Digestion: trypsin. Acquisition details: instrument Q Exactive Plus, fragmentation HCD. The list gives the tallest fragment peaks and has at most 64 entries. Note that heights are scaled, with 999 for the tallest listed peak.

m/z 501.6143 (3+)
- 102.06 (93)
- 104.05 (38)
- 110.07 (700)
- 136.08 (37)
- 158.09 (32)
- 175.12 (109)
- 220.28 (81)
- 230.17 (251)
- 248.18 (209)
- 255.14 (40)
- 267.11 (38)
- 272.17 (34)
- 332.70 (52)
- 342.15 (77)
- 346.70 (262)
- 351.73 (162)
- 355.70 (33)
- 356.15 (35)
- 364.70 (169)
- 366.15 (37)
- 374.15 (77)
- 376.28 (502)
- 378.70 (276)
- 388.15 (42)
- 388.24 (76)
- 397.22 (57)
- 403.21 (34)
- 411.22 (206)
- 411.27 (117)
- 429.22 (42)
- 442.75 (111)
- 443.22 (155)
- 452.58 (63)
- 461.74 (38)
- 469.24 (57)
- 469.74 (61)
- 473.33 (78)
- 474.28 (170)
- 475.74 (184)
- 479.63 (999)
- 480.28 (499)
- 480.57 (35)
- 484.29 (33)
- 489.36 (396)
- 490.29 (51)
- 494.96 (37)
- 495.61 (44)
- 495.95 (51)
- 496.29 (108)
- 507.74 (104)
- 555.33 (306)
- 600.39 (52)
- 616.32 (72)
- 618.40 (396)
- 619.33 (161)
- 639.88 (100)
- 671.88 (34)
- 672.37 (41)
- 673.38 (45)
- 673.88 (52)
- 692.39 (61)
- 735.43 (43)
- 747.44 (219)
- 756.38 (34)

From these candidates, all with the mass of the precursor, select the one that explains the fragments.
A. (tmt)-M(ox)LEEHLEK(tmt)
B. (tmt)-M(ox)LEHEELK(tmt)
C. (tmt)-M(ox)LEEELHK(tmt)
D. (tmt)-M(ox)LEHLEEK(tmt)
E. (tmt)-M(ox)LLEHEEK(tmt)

Answer: B
Matches (b and y ions) = 6 for A, 11 for B, 4 for C, 7 for D and 2 for E.

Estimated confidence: near certain
Peak assignments:
376.28  y1 +K(tmt)
489.36  y2 +L
618.40  y3 +E
747.44  y4 +E
442.75  y5 2+ +H
490.29  b2 +(tmt)-M(ox)L
619.33  b3 +E
756.38  b4 +H
378.70  b4 2+
443.22  b5 2+ +E
507.74  b6 2+ +E
600.39  y3-H2O
555.33  b3-CH4SO
692.39  b4-CH4SO
480.28  prec-CH4SO 3+
495.61  prec-H2O 3+
102.06  imm E
104.05  imm M
110.07  imm H
230.17  whole tag